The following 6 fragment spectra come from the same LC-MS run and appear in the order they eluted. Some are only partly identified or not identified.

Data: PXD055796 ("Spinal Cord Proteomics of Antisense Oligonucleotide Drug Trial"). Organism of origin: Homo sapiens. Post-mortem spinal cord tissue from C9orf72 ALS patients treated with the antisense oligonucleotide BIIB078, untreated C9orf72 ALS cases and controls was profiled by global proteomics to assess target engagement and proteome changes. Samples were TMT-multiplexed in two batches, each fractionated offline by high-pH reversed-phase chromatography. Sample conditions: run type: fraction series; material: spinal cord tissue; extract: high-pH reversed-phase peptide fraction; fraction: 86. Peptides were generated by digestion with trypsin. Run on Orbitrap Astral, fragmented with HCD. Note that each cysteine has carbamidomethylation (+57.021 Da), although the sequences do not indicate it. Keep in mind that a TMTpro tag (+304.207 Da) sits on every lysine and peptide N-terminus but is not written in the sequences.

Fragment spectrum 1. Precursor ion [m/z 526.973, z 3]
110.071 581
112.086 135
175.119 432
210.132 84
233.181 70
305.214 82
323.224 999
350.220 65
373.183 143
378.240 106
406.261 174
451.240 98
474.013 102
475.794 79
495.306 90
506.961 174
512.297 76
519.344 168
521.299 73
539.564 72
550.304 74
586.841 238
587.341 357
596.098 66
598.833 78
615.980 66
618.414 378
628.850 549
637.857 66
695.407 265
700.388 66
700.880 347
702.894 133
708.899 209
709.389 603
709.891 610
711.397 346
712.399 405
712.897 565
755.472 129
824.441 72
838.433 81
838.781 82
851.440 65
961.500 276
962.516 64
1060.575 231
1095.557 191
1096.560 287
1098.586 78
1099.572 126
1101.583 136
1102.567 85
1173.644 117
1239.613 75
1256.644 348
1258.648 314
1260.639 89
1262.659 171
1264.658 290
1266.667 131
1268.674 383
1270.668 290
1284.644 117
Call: unidentified

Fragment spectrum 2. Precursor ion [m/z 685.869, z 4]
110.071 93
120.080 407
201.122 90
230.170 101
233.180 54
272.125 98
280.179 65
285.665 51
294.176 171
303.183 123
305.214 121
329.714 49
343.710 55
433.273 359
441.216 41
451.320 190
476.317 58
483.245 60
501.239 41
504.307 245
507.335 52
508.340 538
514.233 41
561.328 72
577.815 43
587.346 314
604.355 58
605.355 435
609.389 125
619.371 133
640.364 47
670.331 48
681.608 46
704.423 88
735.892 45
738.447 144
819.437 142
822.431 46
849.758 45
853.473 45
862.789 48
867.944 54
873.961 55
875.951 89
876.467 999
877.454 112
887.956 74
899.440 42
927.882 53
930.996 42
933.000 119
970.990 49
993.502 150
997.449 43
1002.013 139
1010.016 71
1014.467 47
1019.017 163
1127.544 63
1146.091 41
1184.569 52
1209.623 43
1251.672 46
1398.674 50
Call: QATVGDINTERPGMLDFT(-18.01)GK
ID confidence: 0.35
Could also be: QATVGDINTERPGMLD(-18.01)FTGK, 0.10; none of these, 0.55
Same sequence; the site is what is uncertain.
Fragment matches under the best match: {"imm(F)": 120.080, "int TV": 201.122, "int VGD": 272.125, "intact tag": 305.214, "b1": 433.273, "y1": 451.320, "a2": 476.317, "int NTER": 501.239, "b2": 504.307, "y2": 508.340, "int PGMLD": 514.233, "y8^2": 577.815, "b3-H2O": 587.346, "b3": 605.355, "precursor-NH3^4": 681.608, "b4": 704.423, "y4": 738.447, "y12^2": 819.437, "b13^2": 822.431, "y5": 853.473, "y13-NH3^2": 867.944, "b6": 876.467, "b14^2": 887.956, "y14^2": 933.000, "b16-NH3^2": 993.502, "b16^2": 1002.013, "y16-H2O^2": 1010.016, "y16^2": 1019.017, "y19-NH3^2": 1146.091, "y9": 1251.672}

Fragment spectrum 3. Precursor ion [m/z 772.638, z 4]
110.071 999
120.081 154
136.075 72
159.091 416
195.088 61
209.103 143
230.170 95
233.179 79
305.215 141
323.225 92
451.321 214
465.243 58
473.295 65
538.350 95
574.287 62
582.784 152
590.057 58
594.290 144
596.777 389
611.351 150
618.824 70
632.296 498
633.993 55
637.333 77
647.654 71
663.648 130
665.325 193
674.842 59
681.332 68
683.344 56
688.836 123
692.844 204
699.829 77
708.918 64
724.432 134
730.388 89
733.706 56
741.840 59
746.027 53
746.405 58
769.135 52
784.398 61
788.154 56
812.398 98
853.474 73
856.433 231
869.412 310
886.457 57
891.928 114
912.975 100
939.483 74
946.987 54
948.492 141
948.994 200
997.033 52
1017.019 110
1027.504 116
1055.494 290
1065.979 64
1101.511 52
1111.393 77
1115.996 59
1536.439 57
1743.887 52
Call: CEAFGWHAIIVDGHSVEELCK with a sodium ion in place of a proton (+21.982 Da) (unlocalised)
ID confidence: 0.90
From protein: Transketolase (TKT, P29401) | Species: Homo sapiens
Fragment matches: {"imm(H)": 110.071, "imm(F)": 120.081, "imm(W)": 159.091, "int GH": 195.088, "int HA": 209.103, "intact tag": 305.215, "y1": 451.321, "b1": 465.243, "b2": 594.290, "b7^2": 596.777, "y2": 611.351, "b8^2": 632.296, "a3": 637.333, "b3": 665.325, "b9^2": 688.836, "y3": 724.432, "y10-NH3^2": 741.840, "a4": 784.398, "b4": 812.398, "y4": 853.474, "y12^2": 856.433, "b5": 869.412, "b13^2": 891.928, "y13^2": 912.975, "y14-H2O^2": 939.483, "y14^2": 948.492, "y14^2 13C": 948.994, "y15^2": 1017.019, "b6": 1055.494}

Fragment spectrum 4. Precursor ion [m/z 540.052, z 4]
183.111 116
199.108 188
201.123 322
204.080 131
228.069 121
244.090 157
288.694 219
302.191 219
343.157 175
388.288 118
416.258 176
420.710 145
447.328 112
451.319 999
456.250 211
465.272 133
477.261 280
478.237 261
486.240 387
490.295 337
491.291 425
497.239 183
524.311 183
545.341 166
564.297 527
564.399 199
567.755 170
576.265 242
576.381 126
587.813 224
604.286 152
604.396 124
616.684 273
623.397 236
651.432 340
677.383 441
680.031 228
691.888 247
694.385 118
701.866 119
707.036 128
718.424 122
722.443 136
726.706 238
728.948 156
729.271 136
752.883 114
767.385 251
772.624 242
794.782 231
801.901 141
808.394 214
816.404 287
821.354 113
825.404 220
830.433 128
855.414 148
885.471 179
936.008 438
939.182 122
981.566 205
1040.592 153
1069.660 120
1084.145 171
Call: GDSIDQCALIQSIK at M+1
ID confidence: 0.70
Could also be: none of these, 0.30
Fragment matches: {"y1": 451.319, "b2": 477.261, "b3": 564.297, "y2": 564.399, "y3": 651.432, "b4": 677.383}

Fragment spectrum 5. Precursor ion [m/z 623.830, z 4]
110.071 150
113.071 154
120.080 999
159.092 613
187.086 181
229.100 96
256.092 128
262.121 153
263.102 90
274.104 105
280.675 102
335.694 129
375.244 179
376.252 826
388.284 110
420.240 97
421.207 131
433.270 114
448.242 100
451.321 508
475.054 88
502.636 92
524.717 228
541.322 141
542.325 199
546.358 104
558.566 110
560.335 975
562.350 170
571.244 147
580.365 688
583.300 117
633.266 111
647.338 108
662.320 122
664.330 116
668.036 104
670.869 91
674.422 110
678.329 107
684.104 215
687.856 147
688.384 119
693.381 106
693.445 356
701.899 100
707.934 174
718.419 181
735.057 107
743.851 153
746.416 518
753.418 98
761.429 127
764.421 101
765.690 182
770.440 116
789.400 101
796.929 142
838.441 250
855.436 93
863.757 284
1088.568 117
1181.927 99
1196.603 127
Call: APSWFDTGLSEM(+15.99)RLEK at M+1
ID confidence: 0.60
Could also be: none of these, 0.40
Fragment matches: {"imm(F)": 120.080, "imm(W)": 159.092, "int DTG-H2O": 256.092, "int FD": 263.102, "int DTG": 274.104, "b1": 376.252, "y1": 451.321, "b3-H2O": 542.325, "b3": 560.335, "y2-H2O": 562.350, "y2": 580.365, "int PSWFD": 633.266, "y3": 693.445, "a4": 718.419, "b4": 746.416}

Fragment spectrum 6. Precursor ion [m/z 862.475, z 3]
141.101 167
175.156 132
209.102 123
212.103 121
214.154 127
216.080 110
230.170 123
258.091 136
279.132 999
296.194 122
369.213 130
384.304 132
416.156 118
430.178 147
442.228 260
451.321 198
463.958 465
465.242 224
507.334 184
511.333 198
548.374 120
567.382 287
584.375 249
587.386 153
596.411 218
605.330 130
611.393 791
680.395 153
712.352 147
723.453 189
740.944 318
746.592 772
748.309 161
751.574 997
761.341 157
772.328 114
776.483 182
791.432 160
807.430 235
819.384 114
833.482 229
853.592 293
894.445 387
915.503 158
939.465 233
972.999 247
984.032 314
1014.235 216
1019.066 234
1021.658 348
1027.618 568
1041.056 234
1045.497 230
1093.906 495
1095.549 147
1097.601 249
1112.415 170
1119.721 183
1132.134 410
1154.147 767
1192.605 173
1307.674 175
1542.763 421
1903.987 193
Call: KGQVLSVCVEEENIIPY
ID confidence: 0.80
Could also be: none of these, 0.20
Fragment matches: {"y2": 279.132, "b4^2": 511.333, "b6^2": 611.393, "b8^2": 740.944, "b12^2": 984.032, "b4": 1021.658, "b13^2": 1041.056, "b14^2": 1097.601, "b15^2": 1154.147}